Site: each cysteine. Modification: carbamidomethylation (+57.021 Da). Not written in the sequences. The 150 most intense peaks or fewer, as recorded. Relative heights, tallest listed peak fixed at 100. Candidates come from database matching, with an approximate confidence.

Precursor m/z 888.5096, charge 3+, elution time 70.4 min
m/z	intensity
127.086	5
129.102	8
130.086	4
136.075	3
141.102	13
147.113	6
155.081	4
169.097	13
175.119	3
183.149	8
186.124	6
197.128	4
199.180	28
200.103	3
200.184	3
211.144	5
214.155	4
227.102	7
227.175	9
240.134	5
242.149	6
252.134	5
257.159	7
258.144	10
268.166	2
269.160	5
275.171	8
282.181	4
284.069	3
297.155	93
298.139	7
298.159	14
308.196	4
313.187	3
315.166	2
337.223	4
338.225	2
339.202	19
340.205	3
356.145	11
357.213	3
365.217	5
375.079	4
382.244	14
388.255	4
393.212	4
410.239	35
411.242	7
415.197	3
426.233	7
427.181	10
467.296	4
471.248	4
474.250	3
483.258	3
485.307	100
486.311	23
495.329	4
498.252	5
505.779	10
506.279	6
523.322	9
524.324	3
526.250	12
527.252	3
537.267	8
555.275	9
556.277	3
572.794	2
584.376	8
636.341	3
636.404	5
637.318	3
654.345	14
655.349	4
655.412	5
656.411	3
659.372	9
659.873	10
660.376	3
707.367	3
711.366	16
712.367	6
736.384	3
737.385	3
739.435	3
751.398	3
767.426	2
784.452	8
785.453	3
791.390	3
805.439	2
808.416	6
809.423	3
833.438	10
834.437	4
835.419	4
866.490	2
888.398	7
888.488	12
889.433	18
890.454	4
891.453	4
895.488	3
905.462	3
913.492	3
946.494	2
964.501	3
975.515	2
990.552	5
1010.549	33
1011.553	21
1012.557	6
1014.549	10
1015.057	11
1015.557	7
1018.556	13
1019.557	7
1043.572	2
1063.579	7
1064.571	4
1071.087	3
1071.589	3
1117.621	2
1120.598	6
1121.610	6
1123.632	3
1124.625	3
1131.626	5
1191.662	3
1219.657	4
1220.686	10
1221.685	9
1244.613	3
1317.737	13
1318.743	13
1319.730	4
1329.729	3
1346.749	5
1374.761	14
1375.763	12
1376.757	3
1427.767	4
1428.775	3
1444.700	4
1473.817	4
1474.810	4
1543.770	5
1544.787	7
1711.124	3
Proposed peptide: LLPAQLPAEKEVGPPLPQ(deam)EAVPLQK, secure
Modified residues: deamidation on Q18
Protein match: Extracellular matrix protein 1 (ECM1, Q16610)
Organism: Homo sapiens
Measured neutral mass: 2662.507 Da
Ion assignments: y1-H2O 129.102, y1-NH3 130.086, y1 147.113, a2 199.180, a2 M+1 200.184, b2 227.175, int(GPP) 252.134, y2-H2O 257.159, y2-NH3 258.144, int(AVP) 268.166, y2 275.171, int(LPA) 282.181, int(PAQ) 297.155, int(PAE) 298.139, int(PAQ) M+1 298.159, int(PPL) 308.196, int(AQL) 313.187, int(QLP) 339.202, int(QLP) M+1 340.205, int(PQ(deam)E) 356.145, int(KEV) 357.213, int(GPPL) 365.217, y3 388.255, int(LPAQ) 410.239, int(LPAQ) M+1 411.242, int(PAEK) 426.233, int(PQ(deam)EA) 427.181, y4-H2O 467.296, y4 485.307, y4 M+1 486.311, a5 495.329, y9^2 505.779, y9^2 M+1 506.279, b5 523.322, b5 M+1 524.324, int(PQ(deam)EAV) 526.250, int(PQ(deam)EAV) M+1 527.252, int(PAEKE) 555.275, int(PAEKE) M+1 556.277, y5 584.376, b6 636.404, int(PLPQ(deam)EA) 637.318, int(PAEKEV) 654.345, int(PAEKEV) M+1 655.349, y6 655.412, y6 M+1 656.411, y12^2 659.372, y12^2 M+1 659.873, y12^2 M+2 660.376, y7-NH3 767.426, y7 784.452, y7 M+1 785.453, y8-H2O 895.488, y8 913.492, y9 1010.549, y9 M+1 1011.553, y9 M+2 1012.557, y19^2 1014.549, y19^2 M+1 1015.057, y19^2 M+2 1015.557, y20^2 1071.087, y20^2 M+1 1071.589, y10 1123.632, y10 M+1 1124.625, y11 1220.686, y11 M+1 1221.685, y12 1317.737, y12 M+1 1318.743, b13-NH3 1329.729, b13 1346.749, y13 1374.761, y13 M+1 1375.763, y13 M+2 1376.757, y14 1473.817, y14 M+1 1474.810

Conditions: Origin (species): Homo sapiens. Experimental condition: clinical group: histologically normal; time: adult; material: gallbladder; extract: basic reversed-phase peptide fractionation; method: basic reversed-phase fractionation, LTQ Orbitrap Elite; fraction: 15. Protease: trypsin. Tandem mass spectra were obtained by HCD.